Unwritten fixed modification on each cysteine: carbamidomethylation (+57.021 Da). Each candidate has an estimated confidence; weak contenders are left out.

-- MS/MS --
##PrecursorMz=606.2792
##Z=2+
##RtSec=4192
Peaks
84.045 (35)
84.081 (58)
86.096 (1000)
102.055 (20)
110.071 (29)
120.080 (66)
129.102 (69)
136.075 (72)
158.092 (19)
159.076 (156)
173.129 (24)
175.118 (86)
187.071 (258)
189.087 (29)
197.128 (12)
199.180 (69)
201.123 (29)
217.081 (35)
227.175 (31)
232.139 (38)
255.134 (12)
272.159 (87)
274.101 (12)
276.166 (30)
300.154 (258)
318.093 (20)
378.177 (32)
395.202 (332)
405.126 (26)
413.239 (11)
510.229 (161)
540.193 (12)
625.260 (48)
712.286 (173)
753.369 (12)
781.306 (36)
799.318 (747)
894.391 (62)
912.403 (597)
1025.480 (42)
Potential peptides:
1. DAILSSDDYGR (99%)
Molecular formula: C50H78N14O21 | Calculated monoisotopic mass: 1210.5466 Da | Intensity explained: 91% | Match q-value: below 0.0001 | Organism: Mytilus edulis | Residues the ladder does not order: D1-A2
Annotated peaks:
ion	m/z
Imm-L/I	86.096
Imm-Y	136.075
y1-NH3	158.092
a2	159.076
int LS-CO	173.129
y1	175.118
b2	187.071
int IL-CO	199.180
int LS	201.123
int IL	227.175
y2	232.139
a3	272.159
b3	300.154
int SDD	318.093
y3-NH3	378.177
y3	395.202
int SSDD	405.126
b4	413.239
y4	510.229
y5	625.260
y6	712.286
y7-H2O	781.306
y7	799.318
y8-H2O	894.391
y8	912.403
y9	1025.480

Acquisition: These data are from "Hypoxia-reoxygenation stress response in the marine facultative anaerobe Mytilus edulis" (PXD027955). The sample was obtained from Mytilus edulis. Sample details: material: digestive gland mitochondria; extract: phosphoprotein enrichment; treatment: normoxic control. The protein sample was treated with trypsin for digestion. Instrument used: Q Exactive.